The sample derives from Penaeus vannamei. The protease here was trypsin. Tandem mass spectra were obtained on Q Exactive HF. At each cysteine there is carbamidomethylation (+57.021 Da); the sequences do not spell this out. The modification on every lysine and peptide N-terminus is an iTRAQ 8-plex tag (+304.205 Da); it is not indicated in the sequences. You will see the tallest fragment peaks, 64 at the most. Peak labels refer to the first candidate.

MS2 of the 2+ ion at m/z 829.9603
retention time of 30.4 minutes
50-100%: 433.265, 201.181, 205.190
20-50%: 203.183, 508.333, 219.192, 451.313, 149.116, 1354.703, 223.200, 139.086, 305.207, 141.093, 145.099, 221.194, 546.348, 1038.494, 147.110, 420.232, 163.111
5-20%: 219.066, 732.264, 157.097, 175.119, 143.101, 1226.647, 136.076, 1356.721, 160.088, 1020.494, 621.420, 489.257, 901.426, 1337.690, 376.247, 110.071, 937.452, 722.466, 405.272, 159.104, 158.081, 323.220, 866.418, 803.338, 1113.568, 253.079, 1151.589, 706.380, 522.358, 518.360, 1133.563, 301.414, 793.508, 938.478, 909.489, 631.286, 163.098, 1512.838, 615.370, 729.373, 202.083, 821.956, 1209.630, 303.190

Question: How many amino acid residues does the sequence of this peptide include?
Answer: Length: 9 residues.

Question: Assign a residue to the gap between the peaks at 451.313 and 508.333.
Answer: The gap comes to 57.020. The residue that fits is glycine (G), residue mass 57.021.

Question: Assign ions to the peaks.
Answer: 451.313 y1 +K; 508.333 y2 +G; 621.420 y3 +I; 722.466 y4 +T; 793.508 y5 +A; 1113.568 y7 +CC; 1226.647 y8 +L; 433.265 b1 +Q; 546.348 b2 +L; 706.380 b3 +C; 866.418 b4 +C; 937.452 b5 +A; 1038.494 b6 +T; 1151.589 b7 +I; 1209.630 y8-NH3; 1020.494 b6-H2O; 1133.563 b7-H2O; 405.272 a1; 518.360 a2

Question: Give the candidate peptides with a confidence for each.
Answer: QLCCATIGK - near certain

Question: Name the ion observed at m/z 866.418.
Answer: The ion b4 accounts for m/z 866.418: the first 4 residues (QLCC), charge 1+.

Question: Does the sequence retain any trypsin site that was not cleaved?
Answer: No, none.

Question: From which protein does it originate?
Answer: Putative fibrillin-2-like (C7M84_002386, A0A3R7PW33), residues 190 to 198.

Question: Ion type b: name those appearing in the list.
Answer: b1, b2, b3, b4, b5, b6 and b7.